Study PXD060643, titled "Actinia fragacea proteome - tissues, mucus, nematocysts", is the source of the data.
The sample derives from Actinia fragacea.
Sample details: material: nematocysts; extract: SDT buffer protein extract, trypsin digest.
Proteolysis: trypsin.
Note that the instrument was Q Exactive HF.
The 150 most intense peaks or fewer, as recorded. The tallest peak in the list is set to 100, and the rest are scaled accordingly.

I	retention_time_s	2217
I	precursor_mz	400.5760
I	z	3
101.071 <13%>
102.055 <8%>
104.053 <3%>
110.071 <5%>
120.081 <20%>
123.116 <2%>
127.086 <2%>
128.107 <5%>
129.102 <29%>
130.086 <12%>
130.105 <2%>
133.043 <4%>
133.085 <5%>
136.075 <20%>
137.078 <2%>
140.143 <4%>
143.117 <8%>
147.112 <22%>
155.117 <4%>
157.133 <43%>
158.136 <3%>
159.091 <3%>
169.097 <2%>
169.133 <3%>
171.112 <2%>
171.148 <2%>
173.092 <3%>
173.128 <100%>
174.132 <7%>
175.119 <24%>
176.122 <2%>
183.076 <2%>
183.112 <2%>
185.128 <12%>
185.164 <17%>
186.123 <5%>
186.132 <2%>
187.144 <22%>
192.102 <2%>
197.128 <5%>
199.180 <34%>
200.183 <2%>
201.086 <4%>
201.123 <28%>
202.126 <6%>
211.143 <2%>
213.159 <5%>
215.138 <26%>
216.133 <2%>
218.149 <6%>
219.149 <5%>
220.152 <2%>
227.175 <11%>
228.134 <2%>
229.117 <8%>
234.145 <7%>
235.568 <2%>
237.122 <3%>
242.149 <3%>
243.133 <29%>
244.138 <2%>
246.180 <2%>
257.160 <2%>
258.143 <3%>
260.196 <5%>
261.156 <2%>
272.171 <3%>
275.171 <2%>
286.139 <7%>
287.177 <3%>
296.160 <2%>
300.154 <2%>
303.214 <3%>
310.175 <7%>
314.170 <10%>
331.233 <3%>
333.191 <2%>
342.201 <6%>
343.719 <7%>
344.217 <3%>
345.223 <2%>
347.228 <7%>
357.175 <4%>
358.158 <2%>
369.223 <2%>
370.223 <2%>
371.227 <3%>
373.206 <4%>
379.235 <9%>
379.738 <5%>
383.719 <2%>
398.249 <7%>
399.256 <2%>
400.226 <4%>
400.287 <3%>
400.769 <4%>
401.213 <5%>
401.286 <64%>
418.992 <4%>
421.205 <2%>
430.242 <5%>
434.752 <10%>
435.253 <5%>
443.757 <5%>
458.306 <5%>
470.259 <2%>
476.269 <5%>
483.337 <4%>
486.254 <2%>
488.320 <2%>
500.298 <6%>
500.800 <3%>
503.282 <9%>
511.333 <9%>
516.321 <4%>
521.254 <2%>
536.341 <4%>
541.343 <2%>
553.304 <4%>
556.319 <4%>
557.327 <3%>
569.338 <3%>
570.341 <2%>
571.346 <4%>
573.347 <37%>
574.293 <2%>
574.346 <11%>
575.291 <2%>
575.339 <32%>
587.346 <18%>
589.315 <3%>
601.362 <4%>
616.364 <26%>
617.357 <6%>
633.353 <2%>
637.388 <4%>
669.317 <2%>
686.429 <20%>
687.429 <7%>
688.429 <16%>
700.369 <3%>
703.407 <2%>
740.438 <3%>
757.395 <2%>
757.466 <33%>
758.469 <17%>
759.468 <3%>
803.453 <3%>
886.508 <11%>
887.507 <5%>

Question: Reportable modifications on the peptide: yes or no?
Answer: No modifications to list.

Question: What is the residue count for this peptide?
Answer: Number of residues: 11.

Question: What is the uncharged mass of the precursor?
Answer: By the relation M = (m/z − 1.00728) × 3, M is 1198.706 Da.

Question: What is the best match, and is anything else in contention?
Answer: TVLEALGNVKR
Assignment confidence: 99%

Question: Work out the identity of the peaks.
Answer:
102.055 → immonium E
173.128 → a2
174.132 → a2 13C
175.119 → y1
176.122 → y1 13C
183.112 → b2-H2O
201.123 → b2
202.126 → b2 13C
242.149 → int ALG
287.177 → y5 2+
296.160 → int LEA-H2O
303.214 → y2
314.170 → int LEA
342.201 → int VLE
343.719 → y6 2+
344.217 → y6 2+ 13C
379.235 → y7 2+
379.738 → y7 2+ 13C
434.752 → y8-H2O 2+
435.253 → y8-H2O 2+ 13C
443.757 → y8 2+
500.298 → y9 2+
500.800 → y9 2+ 13C
516.321 → y4
556.319 → y5-NH3
557.327 → y5-NH3 13C
573.347 → y5
574.346 → y5 13C
686.429 → y6
687.429 → y6 13C
740.438 → y7-NH3
757.466 → y7
758.469 → y7 13C
759.468 → y7 13C2
886.508 → y8
887.507 → y8 13C

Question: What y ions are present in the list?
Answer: y1, y2, y4, y5, y6, y7, y8 and y9.

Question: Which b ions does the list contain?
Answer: b2.

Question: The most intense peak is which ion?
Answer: The m/z 173.128 peak is a2, meaning the first 2 residues (TV), charge 1+, minus CO.

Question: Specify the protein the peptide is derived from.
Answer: DELTA-actitoxin-Ate1a (P61915, Actinia tenebrosa), residues 56 to 66; number of other genes with the same peptide: 2.